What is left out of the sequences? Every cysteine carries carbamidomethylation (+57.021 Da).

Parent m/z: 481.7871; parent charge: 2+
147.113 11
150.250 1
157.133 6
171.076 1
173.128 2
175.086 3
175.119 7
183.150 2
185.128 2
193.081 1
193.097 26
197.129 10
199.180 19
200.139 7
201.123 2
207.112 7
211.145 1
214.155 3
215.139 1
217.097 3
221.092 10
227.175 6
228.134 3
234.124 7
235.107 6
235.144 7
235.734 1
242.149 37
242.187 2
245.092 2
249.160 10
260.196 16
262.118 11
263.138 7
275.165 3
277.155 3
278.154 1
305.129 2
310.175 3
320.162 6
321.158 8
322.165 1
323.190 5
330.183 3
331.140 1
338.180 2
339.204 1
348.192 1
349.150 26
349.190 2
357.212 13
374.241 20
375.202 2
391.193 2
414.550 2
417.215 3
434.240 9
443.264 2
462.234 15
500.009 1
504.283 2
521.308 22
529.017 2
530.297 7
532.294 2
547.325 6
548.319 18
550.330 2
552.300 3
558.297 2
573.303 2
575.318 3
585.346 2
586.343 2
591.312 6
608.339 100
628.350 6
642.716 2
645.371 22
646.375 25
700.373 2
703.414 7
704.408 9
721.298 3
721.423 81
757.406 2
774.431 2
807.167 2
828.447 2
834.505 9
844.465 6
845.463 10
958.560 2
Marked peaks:
y1 147.11
y2 260.20
y3 374.24
y4 521.31
y5 608.34
y6 721.42
y7 834.51
b3 242.15
y2-H2O 242.19
y3-NH3 357.21
y4-NH3 504.28
y5-NH3 591.31
y6-H2O 703.41
a3 214.16
internal AI-CO 157.13
internal LS-CO 173.13
internal AI 185.13
internal IL-CO 199.18
internal NL-CO 200.14
internal LS 201.12
internal SF-CO 207.11
internal SF-H2O 217.10
internal IL 227.18
internal NL 228.13
internal FN-CO 234.12
internal SF 235.11
internal FN 262.12
internal LSF-H2O 330.18
internal SFN-H2O 331.14
internal LSF 348.19
internal SFN 349.15
internal FNL 375.20
internal LSFN 462.23
Candidate sequences: {"GAILSFNLK": 0.99}
PTMs: none
Formula: C45H75N11O12
Calculated mass: 961.5597 Da
Intensity explained: 61%
Protein: Cysteine desulfurase (B9G79_17370, A0A1Z3NCM2)
Protein's organism: Bdellovibrio bacteriovorus
Residues whose order the peaks leave open: G1-A2

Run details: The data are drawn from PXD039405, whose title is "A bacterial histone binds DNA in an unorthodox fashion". Digest: trypsin. The spectra were recorded with HCD fragmentation.